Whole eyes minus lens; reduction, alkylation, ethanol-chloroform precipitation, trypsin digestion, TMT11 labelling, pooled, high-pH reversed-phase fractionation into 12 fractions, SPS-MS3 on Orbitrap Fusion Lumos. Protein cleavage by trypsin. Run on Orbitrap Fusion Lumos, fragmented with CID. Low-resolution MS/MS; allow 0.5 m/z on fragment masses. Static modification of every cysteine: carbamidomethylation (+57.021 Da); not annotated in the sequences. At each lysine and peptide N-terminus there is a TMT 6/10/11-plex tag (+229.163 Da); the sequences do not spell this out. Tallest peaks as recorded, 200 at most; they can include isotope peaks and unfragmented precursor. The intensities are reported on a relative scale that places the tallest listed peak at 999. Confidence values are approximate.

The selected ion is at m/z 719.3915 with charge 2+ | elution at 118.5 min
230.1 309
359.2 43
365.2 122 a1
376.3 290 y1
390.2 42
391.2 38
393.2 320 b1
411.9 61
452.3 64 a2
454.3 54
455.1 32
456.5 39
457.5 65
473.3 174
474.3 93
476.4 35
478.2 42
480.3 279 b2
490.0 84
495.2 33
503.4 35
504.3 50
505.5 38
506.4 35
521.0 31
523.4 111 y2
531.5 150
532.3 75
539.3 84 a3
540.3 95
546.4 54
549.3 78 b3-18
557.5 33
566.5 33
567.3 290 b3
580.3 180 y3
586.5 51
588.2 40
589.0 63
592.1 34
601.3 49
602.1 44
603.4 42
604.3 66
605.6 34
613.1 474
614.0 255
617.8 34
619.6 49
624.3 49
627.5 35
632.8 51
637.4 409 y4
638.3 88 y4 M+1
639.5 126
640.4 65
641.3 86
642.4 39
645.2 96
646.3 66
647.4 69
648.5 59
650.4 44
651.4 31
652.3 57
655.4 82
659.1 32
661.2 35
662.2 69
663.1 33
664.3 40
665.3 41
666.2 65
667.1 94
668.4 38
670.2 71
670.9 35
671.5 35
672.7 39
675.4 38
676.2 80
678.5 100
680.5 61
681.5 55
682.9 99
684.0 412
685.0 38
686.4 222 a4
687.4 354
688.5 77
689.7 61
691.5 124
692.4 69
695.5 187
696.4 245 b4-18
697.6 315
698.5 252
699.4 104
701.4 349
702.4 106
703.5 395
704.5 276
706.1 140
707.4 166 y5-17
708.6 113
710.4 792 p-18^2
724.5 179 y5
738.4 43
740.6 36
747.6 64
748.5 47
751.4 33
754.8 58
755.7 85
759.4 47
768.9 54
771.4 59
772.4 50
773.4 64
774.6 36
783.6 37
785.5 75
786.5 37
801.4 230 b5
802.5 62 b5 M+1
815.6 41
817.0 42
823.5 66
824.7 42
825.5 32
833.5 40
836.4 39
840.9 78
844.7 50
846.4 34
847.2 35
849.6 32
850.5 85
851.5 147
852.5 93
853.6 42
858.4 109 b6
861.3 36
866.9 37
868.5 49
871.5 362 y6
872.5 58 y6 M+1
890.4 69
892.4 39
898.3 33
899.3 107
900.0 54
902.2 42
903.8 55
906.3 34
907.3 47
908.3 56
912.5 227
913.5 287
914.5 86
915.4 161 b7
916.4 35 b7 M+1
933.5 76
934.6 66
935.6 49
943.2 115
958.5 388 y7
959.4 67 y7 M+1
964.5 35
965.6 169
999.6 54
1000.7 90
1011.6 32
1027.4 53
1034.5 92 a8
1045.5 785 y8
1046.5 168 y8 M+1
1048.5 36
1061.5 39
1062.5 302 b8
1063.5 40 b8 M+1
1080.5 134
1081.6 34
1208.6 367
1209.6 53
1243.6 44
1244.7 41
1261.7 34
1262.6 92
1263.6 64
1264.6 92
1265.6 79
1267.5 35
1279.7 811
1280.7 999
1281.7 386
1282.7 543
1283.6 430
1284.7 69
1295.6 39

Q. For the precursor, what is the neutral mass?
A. In daltons, 1436.768, from (m/z − 1.00728) × 2.

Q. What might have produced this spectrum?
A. YSSFSGGFK (confidence 99%)

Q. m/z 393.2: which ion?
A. At m/z 393.2: b1, corresponding to the first residue (Y), charge 1+.

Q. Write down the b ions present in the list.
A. b1, b2, b3, b5, b6, b7 and b8.

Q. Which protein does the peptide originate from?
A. von Willebrand factor A domain-containing protein 5A (Vwa5a, Q99KC8), residues 622 to 630.

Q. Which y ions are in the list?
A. y1, y2, y3, y4, y5, y6, y7 and y8.